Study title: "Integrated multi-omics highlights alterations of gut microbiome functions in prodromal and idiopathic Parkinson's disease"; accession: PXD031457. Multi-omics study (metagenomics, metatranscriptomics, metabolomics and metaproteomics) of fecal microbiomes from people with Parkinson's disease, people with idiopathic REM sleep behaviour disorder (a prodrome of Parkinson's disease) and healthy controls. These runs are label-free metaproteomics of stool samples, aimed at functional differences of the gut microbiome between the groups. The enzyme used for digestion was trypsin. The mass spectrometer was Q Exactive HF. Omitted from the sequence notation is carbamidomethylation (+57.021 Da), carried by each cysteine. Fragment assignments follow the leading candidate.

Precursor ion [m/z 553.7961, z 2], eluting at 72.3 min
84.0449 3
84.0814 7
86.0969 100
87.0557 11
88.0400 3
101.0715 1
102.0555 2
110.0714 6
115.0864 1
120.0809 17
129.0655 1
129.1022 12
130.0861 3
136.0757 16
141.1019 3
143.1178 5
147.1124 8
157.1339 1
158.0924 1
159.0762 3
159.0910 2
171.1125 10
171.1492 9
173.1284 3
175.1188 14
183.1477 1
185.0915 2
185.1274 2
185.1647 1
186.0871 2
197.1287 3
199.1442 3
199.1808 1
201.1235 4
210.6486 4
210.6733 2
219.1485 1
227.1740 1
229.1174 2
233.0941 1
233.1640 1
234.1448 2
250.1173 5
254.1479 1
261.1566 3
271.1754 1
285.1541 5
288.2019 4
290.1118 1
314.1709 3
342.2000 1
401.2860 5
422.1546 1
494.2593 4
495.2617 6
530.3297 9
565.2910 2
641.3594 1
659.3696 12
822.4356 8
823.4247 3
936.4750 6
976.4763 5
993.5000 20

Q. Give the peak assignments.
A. 175.1188 (y(1)) | 288.2019 (y(2)) | 401.2860 (y(3)) | 530.3297 (y(4)) | 659.3696 (y(5)) | 822.4356 (y(6)) | 936.4750 (y(7)) | 993.5000 (y(8)) | 171.1125 (b(2)) | 285.1541 (b(3)) | 158.0924 (y(1)-17) | 271.1754 (y(2)-17) | 641.3594 (y(5)-18) | 976.4763 (y(8)-17) | 143.1178 (a(2)) | 199.1808 (int(LI-28)) | 227.1740 (int(LI)) | 422.1546 (int(YEE)) | 84.0449 (immonium E-18) | 86.0969 (immonium L/I) | 87.0557 (immonium N) | 102.0555 (immonium E) | 136.0757 (immonium Y)

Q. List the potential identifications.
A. IGNYEELIR, probability 99%